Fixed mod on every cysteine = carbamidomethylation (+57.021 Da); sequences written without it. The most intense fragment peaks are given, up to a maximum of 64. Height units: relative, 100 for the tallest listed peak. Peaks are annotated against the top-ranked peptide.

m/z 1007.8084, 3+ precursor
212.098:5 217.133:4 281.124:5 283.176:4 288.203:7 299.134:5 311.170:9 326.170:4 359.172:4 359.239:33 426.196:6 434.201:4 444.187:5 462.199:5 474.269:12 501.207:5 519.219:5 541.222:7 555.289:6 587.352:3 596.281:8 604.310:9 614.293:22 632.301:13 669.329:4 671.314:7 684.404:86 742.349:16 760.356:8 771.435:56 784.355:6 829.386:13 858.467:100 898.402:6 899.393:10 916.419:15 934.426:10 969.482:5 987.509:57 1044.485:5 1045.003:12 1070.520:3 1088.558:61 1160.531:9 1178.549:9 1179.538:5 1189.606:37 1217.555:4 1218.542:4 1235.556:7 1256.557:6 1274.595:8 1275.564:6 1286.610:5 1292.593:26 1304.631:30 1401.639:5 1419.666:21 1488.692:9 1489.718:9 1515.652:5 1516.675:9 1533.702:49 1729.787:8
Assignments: 288.20 = y2, 359.24 = y3, 474.27 = y4, 587.35 = y5, 684.40 = y6, 771.44 = y7, 858.47 = y8, 987.51 = y9, 1088.56 = y10, 1189.61 = y11, 1304.63 = y12, 1419.67 = y13, 1533.70 = y14, 299.13 = b4, 462.20 = b5, 519.22 = b6, 632.30 = b7, 760.36 = b9, 934.43 = b11, 1178.55 = b13, 1292.59 = b15, 1286.61 = y12-H2O, 1401.64 = y13-H2O, 1516.68 = y14-NH3, 281.12 = b4-H2O, 444.19 = b5-H2O, 501.21 = b6-H2O, 614.29 = b7-H2O, 671.31 = b8-H2O, 742.35 = b9-H2O, 829.39 = b10-H2O, 916.42 = b11-H2O, 1160.53 = b13-H2O, 1217.56 = b14-H2O, 434.20 = a5, 604.31 = a7, 311.17 = PVN internal, 326.17 = PLD internal, 359.17 = PFGG internal, 426.20 = PVND internal, 541.22 = PVNDD internal, 555.29 = PFGGPV internal
Shortlist: {"GPGSYGIGASSPFGGPVNDDTTESSPLDAIR": "99%"}
Modified residues: none; Cleavages seen: 21 of 30; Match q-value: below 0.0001; Protein: Uncharacterized protein (SMACR_04596, A0A8S8ZYX4); Residues: 6-36; Taxon: Sordaria macrospora; Observed mass: 3020.403 Da; Order taken from the database: G1-S4, G8-A9, P12-F13, P16-V17, I30-R31

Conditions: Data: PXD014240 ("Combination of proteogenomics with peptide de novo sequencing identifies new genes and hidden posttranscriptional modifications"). Sample origin: Sordaria macrospora. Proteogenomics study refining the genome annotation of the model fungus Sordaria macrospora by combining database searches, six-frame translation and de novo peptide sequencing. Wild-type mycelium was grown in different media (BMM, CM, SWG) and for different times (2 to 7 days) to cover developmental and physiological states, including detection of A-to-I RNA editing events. Experimental condition: strain: R19027 (wild type); genotype: wild type; genome: PRJNA391581; material: mycelium; time: 7 days; medium: BMM liquid medium; method: trypsin digestion, pH 8. Digestion was done with trypsin.